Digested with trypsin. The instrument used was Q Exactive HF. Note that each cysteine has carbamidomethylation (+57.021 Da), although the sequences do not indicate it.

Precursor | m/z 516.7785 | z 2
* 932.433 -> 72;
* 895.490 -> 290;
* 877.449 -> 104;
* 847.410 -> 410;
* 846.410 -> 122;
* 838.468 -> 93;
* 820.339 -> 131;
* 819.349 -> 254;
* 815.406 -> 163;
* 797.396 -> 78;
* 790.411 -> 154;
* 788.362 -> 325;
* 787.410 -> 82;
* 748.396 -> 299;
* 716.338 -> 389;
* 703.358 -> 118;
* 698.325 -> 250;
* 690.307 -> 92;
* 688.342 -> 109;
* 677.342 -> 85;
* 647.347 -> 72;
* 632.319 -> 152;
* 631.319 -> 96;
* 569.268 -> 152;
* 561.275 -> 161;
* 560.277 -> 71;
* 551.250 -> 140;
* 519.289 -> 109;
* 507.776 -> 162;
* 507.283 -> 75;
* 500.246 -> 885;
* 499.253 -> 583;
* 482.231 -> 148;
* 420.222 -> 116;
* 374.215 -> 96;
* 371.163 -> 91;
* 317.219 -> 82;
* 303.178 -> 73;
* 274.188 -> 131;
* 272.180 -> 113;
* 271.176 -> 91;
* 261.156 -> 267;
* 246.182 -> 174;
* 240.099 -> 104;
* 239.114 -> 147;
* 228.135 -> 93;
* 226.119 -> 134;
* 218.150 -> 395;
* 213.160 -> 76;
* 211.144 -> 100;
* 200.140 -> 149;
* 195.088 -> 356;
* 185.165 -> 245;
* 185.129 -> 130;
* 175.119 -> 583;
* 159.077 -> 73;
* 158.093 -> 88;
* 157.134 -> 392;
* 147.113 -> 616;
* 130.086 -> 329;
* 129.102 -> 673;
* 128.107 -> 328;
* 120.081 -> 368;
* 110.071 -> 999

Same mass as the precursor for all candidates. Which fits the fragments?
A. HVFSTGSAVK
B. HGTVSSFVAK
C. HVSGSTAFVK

The answer is B.

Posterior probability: 99%
Peak assignments:
* 110.071 = Imm-H
* 129.102 = y1-18
* 147.113 = y1
* 218.150 = y2
* 716.338 = b7
* 120.081 = Imm-F
* 195.088 = b2
* 130.086 = y1-17
* 895.490 = y9
* 698.325 = b7-18
* 815.406 = b8
* 507.776 = precursor-18^2
* 569.268 = b6
* 200.140 = y2-18
* 482.231 = b5
* 688.342 = a7
* 838.468 = y8
* 317.219 = y3
* 787.410 = a8
* 797.396 = b8-18